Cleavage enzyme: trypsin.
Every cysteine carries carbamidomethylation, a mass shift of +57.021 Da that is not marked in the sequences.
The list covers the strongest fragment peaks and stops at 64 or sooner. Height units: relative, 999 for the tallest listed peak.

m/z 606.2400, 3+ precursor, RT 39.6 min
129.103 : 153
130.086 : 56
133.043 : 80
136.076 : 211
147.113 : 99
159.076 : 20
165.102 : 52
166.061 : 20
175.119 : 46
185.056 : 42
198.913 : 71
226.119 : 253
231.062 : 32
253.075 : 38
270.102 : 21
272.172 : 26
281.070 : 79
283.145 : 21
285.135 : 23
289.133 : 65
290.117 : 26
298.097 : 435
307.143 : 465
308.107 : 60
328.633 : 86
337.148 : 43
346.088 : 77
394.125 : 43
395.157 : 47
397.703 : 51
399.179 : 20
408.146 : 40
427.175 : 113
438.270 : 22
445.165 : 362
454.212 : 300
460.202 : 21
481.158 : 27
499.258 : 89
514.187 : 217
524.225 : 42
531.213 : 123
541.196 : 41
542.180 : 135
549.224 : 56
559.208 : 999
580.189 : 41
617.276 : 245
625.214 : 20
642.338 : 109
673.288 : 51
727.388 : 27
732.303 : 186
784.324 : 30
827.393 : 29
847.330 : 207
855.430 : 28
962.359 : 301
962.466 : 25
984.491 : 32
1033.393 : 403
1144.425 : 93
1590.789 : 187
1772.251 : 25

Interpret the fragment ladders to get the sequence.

The precursor appears at m/z 606.2400 with charge 3+; its neutral mass is 1815.698 Da.

y-ion series, C-terminus onward, starting at 19.018 (water plus a proton):
y1 147.113: +128.095 = K
y2 307.143: +160.030 = C(+57.02)
y3 454.212: +147.069 = F
y4 617.276: +163.064 = Y
y5 732.303: +115.027 = D
y6 847.330: +115.027 = D
y7 962.359: +115.029 = D
y8 1033.393: +71.034 = A
MH+ - last y ion: 783.31 = an open gap

Start at 1.007 (a proton) and follow the b series from the N-terminus:
b2 298.097: +297.090 = maybe C(+57.02) + H; order not shown
b3 445.165: +147.068 = F
b4 559.208: +114.043 = N
b6 784.324: +225.116 = maybe P + Q; order not shown

These singly charged ions give only part of the sequence: <297.090>FN<225.116>ADDDYFCK.

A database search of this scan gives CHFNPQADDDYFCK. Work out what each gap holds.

Gap 297.090 -> C[Carbamidomethyl]H (297.090)
Gap 225.116 -> PQ (225.111)
Whole peptide: calculated 1815.698 Da, measured 1815.698.

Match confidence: 0.99
Identified fragments:
147.113 → y(1)
307.143 → y(2)
454.212 → y(3)
617.276 → y(4)
732.303 → y(5)
847.330 → y(6)
962.359 → y(7)
1033.393 → y(8)
298.097 → b(2)
445.165 → b(3)
559.208 → b(4)
328.633 → b(5)^2+
784.324 → b(6)
129.103 → y(1)-H2O
130.086 → y(1)-NH3
289.133 → y(2)-H2O
290.117 → y(2)-NH3
1144.425 → y(9)-NH3
541.196 → b(4)-H2O
542.180 → b(4)-NH3
133.043 → a(1)
270.102 → a(2)
531.213 → a(4)
226.119 → int PQ
231.062 → int DD
285.135 → int HF
308.107 → int FC
346.088 → int DDD
394.125 → int DDY
399.179 → int HFN
136.076 → imm(Y)